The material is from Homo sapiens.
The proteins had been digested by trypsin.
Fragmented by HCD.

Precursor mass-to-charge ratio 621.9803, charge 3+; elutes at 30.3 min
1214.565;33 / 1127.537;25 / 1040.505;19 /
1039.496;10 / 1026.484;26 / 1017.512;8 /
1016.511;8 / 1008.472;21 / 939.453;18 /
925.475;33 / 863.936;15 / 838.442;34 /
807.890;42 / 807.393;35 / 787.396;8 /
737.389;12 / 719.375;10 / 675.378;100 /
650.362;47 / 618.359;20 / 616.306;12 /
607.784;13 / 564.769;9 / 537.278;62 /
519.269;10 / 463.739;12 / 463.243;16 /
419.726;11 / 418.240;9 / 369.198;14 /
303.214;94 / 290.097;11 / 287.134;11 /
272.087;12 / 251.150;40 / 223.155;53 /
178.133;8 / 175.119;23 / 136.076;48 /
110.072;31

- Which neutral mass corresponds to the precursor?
  Neutral mass = 3 × (m/z − 1.00728) = 1862.919 Da.

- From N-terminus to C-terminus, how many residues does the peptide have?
  17 residues long.

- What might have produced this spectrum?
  {"HIGTQISSDSYGSIDKR": "99%"}

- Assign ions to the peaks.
  110.072 (H immonium), 136.076 (Y immonium), 175.119 (y1), 223.155 (a2), 251.150 (b2), 272.087 (internal SSD-H2O), 287.134 (internal GTQ), 290.097 (internal SSD), 303.214 (y2), 369.198 (b7²⁺), 418.240 (y3), 419.726 (y7²⁺), 463.243 (y8²⁺), 519.269 (b5-H2O), 537.278 (b5), 607.784 (y11²⁺), 616.306 (precursor-NH3³⁺), 618.359 (y5), 650.362 (b6), 675.378 (y6), 719.375 (b7-H2O), 737.389 (b7), 807.393 (y15²⁺), 807.890 (y15²⁺ 13C), 838.442 (y7), 863.936 (y16²⁺), 925.475 (y8), 939.453 (b9), 1008.472 (b10-H2O), 1026.484 (b10), 1040.505 (y9), 1127.537 (y10), 1214.565 (y11)

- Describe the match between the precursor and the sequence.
  From the calculated m/z, 621.9780, an error of +3.7 ppm follows.

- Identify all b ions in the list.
  b2, b5, b6, b7, b9 and b10.

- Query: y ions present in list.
  y1, y2, y3, y5, y6, y7, y8, y9, y10, y11, y15 and y16.